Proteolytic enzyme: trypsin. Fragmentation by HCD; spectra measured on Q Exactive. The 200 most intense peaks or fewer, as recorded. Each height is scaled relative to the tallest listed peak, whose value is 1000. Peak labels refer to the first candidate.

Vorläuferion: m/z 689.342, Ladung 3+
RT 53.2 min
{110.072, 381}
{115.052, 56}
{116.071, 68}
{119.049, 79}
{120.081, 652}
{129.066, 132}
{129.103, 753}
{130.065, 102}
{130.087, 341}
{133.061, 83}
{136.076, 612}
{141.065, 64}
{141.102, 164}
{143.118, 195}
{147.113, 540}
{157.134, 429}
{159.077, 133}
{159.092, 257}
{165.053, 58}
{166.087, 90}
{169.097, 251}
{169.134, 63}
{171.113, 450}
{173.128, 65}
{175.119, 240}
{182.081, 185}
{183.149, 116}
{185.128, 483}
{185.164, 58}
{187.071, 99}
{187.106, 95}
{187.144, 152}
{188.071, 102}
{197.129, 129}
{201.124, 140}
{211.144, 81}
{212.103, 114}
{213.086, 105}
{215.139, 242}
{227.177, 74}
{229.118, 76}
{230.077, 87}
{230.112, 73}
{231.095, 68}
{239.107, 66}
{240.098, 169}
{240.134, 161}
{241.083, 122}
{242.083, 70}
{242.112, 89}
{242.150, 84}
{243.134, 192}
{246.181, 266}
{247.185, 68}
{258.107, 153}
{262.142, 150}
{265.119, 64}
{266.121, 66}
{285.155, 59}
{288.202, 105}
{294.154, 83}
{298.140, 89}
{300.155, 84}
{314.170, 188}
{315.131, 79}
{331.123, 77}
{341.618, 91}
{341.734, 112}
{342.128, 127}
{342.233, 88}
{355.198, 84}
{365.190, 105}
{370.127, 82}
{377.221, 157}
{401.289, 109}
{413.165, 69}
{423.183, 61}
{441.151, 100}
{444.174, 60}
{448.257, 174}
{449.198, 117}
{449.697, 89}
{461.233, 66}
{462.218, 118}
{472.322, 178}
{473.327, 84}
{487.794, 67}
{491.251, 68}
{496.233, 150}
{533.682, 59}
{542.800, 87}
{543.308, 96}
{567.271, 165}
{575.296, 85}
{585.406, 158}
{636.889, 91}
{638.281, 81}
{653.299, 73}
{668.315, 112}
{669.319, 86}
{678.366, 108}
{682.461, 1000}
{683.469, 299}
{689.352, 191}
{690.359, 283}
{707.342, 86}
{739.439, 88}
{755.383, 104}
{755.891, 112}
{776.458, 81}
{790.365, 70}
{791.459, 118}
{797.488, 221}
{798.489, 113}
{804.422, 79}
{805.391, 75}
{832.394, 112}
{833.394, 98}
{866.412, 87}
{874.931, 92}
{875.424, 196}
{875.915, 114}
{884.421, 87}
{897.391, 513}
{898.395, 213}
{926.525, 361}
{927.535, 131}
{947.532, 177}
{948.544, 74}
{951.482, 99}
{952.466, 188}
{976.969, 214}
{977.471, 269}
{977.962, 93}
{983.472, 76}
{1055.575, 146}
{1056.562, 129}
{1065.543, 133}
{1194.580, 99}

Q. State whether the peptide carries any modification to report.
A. None.

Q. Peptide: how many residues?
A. Number of residues: 18.

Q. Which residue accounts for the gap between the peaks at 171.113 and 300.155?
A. It works out to 129.042, which fits glutamate (E) (residue mass 129.043).

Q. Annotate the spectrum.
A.
147.113	y(1)
246.181	y(2)
377.221	y(3)
448.257	y(4)
678.366	y(6)
791.459	y(7)
947.532	y(9)
542.800	y(10)²⁺
755.383	y(13)²⁺
976.969	y(17)²⁺
171.113	b(2)
300.155	b(3)
638.281	b(11)²⁺
129.103	y(1)-H2O
130.087	y(1)-NH3
874.931	y(15)-H2O²⁺
875.424	y(15)-NH3²⁺
143.118	a(2)
294.154	internal HGV
315.131	internal GEQ
444.174	internal GEQE
110.072	immonium H
120.081	immonium F
136.076	immonium Y
247.185	y(2)+i
755.891	y(13)²⁺+i
977.471	y(17)²⁺+i

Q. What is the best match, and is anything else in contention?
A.
1. IGEQEYFDHGVLMVAMVK: very high, 99%

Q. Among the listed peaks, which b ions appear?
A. b2, b3 and b11.

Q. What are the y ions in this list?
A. y1, y2, y3, y4, y6, y7, y9, y10, y13 and y17.

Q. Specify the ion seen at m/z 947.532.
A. For m/z 947.532, the assignment is y(9): the last 9 residues (GVLMVAMVK), charge 1+.